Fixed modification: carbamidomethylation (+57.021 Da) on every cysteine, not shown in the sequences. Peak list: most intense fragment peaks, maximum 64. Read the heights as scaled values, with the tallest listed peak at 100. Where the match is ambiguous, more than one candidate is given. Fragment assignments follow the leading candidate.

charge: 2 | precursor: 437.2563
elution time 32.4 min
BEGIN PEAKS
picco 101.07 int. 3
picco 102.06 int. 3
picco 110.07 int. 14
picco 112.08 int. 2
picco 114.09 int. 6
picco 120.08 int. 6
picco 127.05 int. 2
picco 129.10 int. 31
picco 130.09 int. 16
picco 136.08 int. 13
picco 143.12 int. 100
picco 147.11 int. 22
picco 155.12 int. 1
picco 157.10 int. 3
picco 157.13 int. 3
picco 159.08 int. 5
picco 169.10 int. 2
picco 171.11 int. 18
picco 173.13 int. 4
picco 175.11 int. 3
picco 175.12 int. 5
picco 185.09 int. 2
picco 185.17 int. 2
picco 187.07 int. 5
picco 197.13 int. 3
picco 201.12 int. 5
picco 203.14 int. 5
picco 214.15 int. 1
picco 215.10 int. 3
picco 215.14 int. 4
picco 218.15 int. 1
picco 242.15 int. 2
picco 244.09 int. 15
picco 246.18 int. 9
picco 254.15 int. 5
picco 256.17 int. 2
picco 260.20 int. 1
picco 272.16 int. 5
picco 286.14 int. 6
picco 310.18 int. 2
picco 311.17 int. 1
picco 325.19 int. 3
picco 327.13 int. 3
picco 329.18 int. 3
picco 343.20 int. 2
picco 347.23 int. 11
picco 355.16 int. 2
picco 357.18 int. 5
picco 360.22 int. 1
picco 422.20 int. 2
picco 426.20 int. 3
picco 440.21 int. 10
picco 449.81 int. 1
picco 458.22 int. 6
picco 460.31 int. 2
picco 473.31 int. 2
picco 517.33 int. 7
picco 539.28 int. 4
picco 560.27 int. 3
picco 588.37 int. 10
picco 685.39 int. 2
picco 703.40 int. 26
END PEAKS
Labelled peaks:
y1 +K: 147.11
y2 +V: 246.18
y3 +T: 347.23
y4 +L: 460.31
y5 +G: 517.33
y6 +A: 588.37
y7 +D: 703.40
b2 +AV: 171.11
b3 +D: 286.14
b4 +A: 357.18
y1-H2O: 129.10
y1-NH3: 130.09
y7-H2O: 685.39
y7-H2O^2: 343.20
a2: 143.12
a4: 329.18
int DA-CO: 159.08
int TV-CO: 173.13
int DA: 187.07
int LT-H2O: 197.13
int TV: 201.12
int VD: 215.10
int LT: 215.14
int AGL: 242.15
int DAG: 244.09
int GLT-H2O: 254.15
int GLT: 272.16
Sequence: AVDAGLTVK
ID confidence: 99%
Modifications: none; Formula: C38H68N10O13; Calculated monoisotopic mass: 872.4967 Da; Precursor error: +1.5 ppm; Bonds covered: 7 of 8; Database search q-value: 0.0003; From protein: Cytoplasmic aconitate hydratase (ACO1, A0A9L0STE1); Protein's organism: Equus caballus

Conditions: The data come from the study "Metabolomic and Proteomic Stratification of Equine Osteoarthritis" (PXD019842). Organism: Equus caballus. Sample conditions: material: synovial fluid; extract: ProteoMiner depleted. Digestion: trypsin. MS/MS acquired on Q Exactive.